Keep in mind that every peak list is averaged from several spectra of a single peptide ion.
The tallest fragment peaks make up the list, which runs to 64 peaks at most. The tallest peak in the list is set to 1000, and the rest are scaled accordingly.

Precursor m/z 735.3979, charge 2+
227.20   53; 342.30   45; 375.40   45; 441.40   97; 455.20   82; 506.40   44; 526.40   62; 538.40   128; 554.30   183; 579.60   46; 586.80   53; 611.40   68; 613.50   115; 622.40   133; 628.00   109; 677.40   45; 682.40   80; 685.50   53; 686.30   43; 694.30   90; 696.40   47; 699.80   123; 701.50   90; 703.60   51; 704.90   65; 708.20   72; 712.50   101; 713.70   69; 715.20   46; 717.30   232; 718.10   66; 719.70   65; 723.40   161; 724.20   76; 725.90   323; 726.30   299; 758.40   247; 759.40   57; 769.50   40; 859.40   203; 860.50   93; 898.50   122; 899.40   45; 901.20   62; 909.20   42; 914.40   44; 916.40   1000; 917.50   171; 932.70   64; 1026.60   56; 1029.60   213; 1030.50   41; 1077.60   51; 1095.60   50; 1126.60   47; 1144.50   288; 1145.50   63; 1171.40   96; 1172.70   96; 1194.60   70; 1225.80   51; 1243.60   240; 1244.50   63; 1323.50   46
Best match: LLVDIGTGYYVEK
Confidence: 0.99
Calculated mass: 1468.7813 Da; Matched intensity: 65%; Bond coverage: 10 of 12; Source protein: Probable prefoldin subunit 5 (bob1, O94307); Protein positions: 87-99; Species: Schizosaccharomyces pombe; Residues whose order the peaks leave open: E12-K13
Annotated peaks:
227.20 b2
375.40 y3
441.40 b4
526.40 a5
538.40 y4
554.30 b5
611.40 b6
613.50 y11-18^2
622.40 y11^2
694.30 b7-18
701.50 y5
712.50 b7
725.90 prec-18^2
758.40 y6
759.40 y6 13C
769.50 b8
859.40 y7
860.50 y7 13C
898.50 y8-18
914.40 b9-18
916.40 y8
917.50 y8 13C
932.70 b9
1029.60 y9
1030.50 y9 13C
1077.60 b10-18
1095.60 b10
1126.60 y10-18
1144.50 y10
1145.50 y10 13C
1194.60 b11
1243.60 y11
1244.50 y11 13C

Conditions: Species of origin: Schizosaccharomyces pombe. Peptide fragmentation: CID. MS2 resolution: low (0.5 m/z tolerance).